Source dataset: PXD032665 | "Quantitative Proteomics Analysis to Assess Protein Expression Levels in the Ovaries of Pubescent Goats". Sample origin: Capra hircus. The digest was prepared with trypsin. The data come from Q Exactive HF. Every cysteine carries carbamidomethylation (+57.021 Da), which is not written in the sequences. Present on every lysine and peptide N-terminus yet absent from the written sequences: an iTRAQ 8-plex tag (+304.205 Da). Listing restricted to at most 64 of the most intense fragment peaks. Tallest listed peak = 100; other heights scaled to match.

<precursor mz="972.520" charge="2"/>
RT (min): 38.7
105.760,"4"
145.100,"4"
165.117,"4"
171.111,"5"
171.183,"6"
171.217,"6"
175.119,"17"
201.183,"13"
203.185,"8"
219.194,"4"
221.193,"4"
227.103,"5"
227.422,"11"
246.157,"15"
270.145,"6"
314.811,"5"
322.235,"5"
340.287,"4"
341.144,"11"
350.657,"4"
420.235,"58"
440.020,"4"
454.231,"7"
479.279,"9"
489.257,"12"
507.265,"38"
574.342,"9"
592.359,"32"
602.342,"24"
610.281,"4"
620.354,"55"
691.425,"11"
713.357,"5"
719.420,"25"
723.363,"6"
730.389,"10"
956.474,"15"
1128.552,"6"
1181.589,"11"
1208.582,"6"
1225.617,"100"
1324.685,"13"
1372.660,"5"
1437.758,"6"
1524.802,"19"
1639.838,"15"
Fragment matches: [(175.119, "y1"), (246.157, "y2"), (730.389, "y6"), (956.474, "y8"), (1128.552, "y10"), (1225.617, "y11"), (1324.685, "y12"), (1437.758, "y13"), (1524.802, "y14"), (420.235, "b1"), (507.265, "b2"), (620.354, "b3"), (719.420, "b4"), (713.357, "y6-NH3"), (1208.582, "y11-NH3"), (489.257, "b2-H2O"), (602.342, "b3-H2O"), (479.279, "a2"), (592.359, "a3"), (691.425, "a4"), (227.103, "internal PE"), (270.145, "internal PAT"), (341.144, "internal PEN"), (454.231, "internal PENI"), (610.281, "internal PATPEN")]
ID: DSLVPATPENIQEAR [near certain, 99%]
Monoisotopic mass: 1943.0267 Da | Intensity explained: 79% | Bonds covered: 9 of 14 | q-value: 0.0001 | Observed mass: 1943.025 Da | Residues the ladder does not order: A6-T7, P8-E9, N10-E13